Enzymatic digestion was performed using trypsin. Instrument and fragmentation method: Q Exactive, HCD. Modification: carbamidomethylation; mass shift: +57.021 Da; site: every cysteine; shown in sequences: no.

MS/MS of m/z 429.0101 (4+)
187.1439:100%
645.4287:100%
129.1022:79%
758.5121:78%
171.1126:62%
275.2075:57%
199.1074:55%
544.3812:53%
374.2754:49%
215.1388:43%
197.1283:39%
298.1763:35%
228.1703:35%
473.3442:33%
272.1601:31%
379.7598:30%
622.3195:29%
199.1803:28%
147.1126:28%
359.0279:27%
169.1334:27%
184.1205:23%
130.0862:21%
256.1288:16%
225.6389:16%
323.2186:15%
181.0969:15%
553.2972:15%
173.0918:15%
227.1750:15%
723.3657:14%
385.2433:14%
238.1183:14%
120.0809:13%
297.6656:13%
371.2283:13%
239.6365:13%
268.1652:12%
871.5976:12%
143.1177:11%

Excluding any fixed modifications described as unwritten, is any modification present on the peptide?
No modification to report.

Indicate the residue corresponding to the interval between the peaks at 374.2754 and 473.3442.
Peak-to-peak difference 99.0688; matches valine (V), residue mass 99.0684.

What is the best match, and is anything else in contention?
VPTPTGSTTILTAVVKK
Certainty: 99%
Next best: none

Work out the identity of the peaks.
129.10 (y(1)-H2O+), 130.09 (y(1)-NH3+), 143.12 (AV-CO internal), 147.11 (y(1)+), 169.13 (a(2)+), 171.11 (AV internal), 173.09 (TA internal), 181.10 (PT-H2O internal), 187.14 (TI-CO internal), 197.13 (b(2)+), 199.11 (PT internal), 199.18 (IL-CO internal), 215.14 (TI internal), 227.18 (IL internal), 228.17 (VK internal), 238.12 (PTG-H2O internal), 256.13 (PTG internal), 272.16 (TAV internal), 275.21 (y(2)+), 298.18 (b(3)+), 323.22 (y(6)++), 371.23 (TAVV internal), 374.28 (y(3)+), 379.76 (y(7)++), 385.24 (LTAV internal), 473.34 (y(4)+), 544.38 (y(5)+), 553.30 (b(6)+), 622.32 (b(7)-H2O+), 645.43 (y(6)+), 723.37 (b(8)-H2O+), 758.51 (y(7)+), 871.60 (y(8)+)